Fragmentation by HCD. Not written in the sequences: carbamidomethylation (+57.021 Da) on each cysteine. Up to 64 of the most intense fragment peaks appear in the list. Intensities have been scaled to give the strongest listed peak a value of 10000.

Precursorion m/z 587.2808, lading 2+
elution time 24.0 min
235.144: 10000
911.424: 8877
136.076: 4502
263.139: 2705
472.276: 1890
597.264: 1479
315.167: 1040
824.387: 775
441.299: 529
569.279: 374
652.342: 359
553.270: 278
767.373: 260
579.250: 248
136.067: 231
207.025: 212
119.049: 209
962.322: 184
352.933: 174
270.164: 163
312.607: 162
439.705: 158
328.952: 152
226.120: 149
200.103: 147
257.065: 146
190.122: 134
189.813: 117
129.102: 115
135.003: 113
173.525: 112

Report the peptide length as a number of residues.
Length: 11 residues.

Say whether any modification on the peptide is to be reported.
No reportable modification.

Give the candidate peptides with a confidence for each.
{"YVSGDVTHPQA": "secure, 99%"}

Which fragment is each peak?
235.144	a2
911.424	y9
136.076	Y immonium
263.139	b2
315.167	y3
824.387	y8
652.342	y6
553.270	y5
767.373	y7
226.120	internal PQ
200.103	y2-H2O

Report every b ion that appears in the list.
b2.

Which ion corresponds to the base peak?
m/z 235.144, ion a2, the first 2 residues (YV), charge 1+, minus CO.

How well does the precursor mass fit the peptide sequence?
From the calculated m/z, 587.2804, an error of +0.7 ppm follows.